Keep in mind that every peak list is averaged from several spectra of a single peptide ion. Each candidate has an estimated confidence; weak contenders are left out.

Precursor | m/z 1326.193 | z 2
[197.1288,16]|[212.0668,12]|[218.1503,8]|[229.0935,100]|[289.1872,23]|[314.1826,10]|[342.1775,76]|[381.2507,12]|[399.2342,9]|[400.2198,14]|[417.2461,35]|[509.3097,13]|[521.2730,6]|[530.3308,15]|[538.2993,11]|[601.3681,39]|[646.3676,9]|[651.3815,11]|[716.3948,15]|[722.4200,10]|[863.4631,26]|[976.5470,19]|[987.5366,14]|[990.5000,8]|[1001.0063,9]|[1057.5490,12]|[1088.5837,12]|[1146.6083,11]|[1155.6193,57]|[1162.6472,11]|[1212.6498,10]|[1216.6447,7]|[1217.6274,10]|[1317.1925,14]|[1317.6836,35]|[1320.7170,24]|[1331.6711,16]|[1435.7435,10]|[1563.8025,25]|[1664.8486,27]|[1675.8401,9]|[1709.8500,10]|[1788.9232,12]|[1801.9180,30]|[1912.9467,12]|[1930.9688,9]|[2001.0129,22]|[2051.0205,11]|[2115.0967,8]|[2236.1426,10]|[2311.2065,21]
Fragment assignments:
| m/z | ion |
|---|---|
| 197.1288 | internal PV |
| 212.0668 | b2-NH3 |
| 218.1503 | y2 |
| 229.0935 | b2 |
| 289.1872 | y3 |
| 314.1826 | a3 |
| 342.1775 | b3 |
| 381.2507 | internal PVIA |
| 399.2342 | y4-H2O |
| 400.2198 | y4-NH3 |
| 417.2461 | y4 |
| 509.3097 | internal PVIAQ |
| 521.2730 | b5-NH3 |
| 530.3308 | y5 |
| 538.2993 | b5 |
| 601.3681 | y6 |
| 646.3676 | internal PVIAQH |
| 651.3815 | b6 |
| 716.3948 | y7 |
| 722.4200 | b7 |
| 863.4631 | y8 |
| 976.5470 | y9 |
| 987.5366 | b9 |
| 1001.0063 | y20++ |
| 1057.5490 | y21++ |
| 1088.5837 | b10 |
| 1146.6083 | y23-H2O++ |
| 1155.6193 | y23++ |
| 1162.6472 | y11 |
| 1216.6447 | b12 |
| 1217.6274 | b24++ |
| 1317.1925 | parent-H2O++ |
| 1317.6836 | parent-NH3++ |
| 1320.7170 | y13 |
| 1331.6711 | b13 |
| 1435.7435 | y14 |
| 1563.8025 | y16 |
| 1664.8486 | y17 |
| 1675.8401 | b17 |
| 1788.9232 | b18 |
| 1801.9180 | y18 |
| 1912.9467 | y19-NH3 |
| 2001.0129 | y20 |
| 2051.0205 | b20 |
Proposed peptide: NNIPVIAQHTGADSASVIFDAIQAAK
Estimated confidence: 0.99
Alternatives: none
Mods: none | Chemical formula: C116H187N33O38 | Theoretical neutral mass: 2650.3715 Da | Intensity explained: 92% | Protein match: Signal recognition particle receptor FtsY (ftsY, P10121) | Residues: 347-372 | Species: Escherichia coli

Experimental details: This one is from Escherichia coli. Fragmentation method: HCD.